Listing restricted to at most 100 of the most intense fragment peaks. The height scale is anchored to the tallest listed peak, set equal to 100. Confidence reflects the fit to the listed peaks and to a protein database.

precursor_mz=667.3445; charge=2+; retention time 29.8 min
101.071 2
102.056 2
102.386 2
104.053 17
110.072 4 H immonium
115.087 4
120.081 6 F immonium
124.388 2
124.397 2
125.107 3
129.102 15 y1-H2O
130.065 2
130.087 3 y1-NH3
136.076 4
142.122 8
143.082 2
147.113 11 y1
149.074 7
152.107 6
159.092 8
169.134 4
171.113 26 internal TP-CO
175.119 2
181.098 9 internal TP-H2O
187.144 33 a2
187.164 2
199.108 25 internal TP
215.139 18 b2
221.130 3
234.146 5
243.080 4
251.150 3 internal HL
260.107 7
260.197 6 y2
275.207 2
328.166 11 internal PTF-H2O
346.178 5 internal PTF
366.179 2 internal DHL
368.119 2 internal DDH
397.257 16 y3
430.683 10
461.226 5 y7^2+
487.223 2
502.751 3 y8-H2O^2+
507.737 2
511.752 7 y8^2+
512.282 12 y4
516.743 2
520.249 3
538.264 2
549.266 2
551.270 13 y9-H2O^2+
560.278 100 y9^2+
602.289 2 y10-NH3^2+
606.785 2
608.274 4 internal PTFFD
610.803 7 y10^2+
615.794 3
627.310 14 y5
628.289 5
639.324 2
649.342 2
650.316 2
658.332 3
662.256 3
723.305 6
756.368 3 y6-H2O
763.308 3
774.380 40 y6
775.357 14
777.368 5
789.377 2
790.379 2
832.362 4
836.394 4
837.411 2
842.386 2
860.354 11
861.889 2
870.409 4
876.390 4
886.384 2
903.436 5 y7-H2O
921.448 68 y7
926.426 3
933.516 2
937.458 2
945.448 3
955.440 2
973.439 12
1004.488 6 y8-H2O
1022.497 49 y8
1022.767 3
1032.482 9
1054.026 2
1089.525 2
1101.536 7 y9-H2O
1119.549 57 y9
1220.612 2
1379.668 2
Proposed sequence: LTPTFFDDHLK, 0.99
PTMs: none; Elemental formula: C63H92N14O18; Share of listed intensity explained: 70%; From protein: TonB-dependent receptor plug (Celly_2429, F0RHI0)

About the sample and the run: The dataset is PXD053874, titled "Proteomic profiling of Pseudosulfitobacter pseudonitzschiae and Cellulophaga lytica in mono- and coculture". The study's record names Cellulophaga lytica and Pseudosulfitobacter pseudonitzschiae. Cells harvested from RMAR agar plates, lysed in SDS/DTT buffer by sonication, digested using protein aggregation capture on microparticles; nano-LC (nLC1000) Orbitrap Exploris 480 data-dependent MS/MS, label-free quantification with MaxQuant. The sample: material: cells from agar colonies; medium: RMAR agar (1.2% agar). Cleaved with trypsin. Fragment spectra were generated by HCD and measured on Orbitrap Exploris 480.